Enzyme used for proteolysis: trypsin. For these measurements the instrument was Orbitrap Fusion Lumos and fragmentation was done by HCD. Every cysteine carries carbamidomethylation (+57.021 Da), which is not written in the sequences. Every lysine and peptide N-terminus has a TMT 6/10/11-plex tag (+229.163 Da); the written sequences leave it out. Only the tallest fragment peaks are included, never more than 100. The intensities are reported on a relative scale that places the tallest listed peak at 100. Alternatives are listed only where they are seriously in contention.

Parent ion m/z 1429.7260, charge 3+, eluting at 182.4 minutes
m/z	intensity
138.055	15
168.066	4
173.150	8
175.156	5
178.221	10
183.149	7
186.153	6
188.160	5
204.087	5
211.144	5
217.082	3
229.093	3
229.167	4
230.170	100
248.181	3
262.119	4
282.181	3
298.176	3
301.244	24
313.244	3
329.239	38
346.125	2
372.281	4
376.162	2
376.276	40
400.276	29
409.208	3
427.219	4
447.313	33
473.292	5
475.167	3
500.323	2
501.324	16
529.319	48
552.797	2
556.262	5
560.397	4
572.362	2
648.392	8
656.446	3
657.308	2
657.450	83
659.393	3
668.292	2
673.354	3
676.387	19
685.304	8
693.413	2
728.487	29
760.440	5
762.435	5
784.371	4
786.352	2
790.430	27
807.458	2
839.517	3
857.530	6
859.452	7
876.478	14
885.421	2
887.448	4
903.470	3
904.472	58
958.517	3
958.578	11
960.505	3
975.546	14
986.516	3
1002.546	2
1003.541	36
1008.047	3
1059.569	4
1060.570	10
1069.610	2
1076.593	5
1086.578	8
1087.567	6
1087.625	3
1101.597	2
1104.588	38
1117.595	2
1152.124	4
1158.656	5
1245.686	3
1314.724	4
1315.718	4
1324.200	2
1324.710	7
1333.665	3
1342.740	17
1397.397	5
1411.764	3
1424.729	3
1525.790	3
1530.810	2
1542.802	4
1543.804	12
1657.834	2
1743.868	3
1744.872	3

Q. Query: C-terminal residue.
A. Lysine, symbol K.

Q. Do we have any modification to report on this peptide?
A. Yes, as follows: phosphorylation on S22.

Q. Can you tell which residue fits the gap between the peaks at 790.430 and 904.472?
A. The difference is 114.042, which corresponds to asparagine (N), residue mass 114.043.

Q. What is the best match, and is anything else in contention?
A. VAEFNNVTPLSEEEVTSVKDMS[Phospho]PSAETEAPLAK (99%)

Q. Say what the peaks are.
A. int PL-CO 183.149; int PL 211.144; int SE 217.082; int NN 229.093; intact tag 230.170; int FN 262.119; int APL 282.181; int VTP 298.176; a1 301.244; b1 329.239; int SEE 346.125; a2 372.281; int FNN 376.162; y1 376.276; b2 400.276; int PLSE 427.219; y2 447.313; int KD 473.292; int SEEE 475.167; a3 501.324; b3 529.319; int PLSEE 556.262; y3 560.397; int VKD 572.362; a4 648.392; y4 657.450; int SVKD 659.393; b4 676.387; int PLSEEE 685.304; y5 728.487; a5 762.435; b5 790.430; y6-H2O 839.517; y6 857.530; a6 876.478; b6-NH3 887.448; b6 904.472; y7 958.578; a7 975.546; b7-NH3 986.516; b7 1003.541; y15-H3PO4 2+ 1008.047; y8-H2O 1069.610; a8 1076.593; b8-H2O 1086.578; b8-NH3 1087.567; y8 1087.625; b8 1104.588; y9 1158.656; y10 1245.686; b10 1314.724; b10 isotope 1315.718; b20 2+ 1324.200; y11 1342.740; y12-H3PO4 1411.764; b12 1530.810; y13-H3PO4 1542.802; y14-H3PO4 1657.834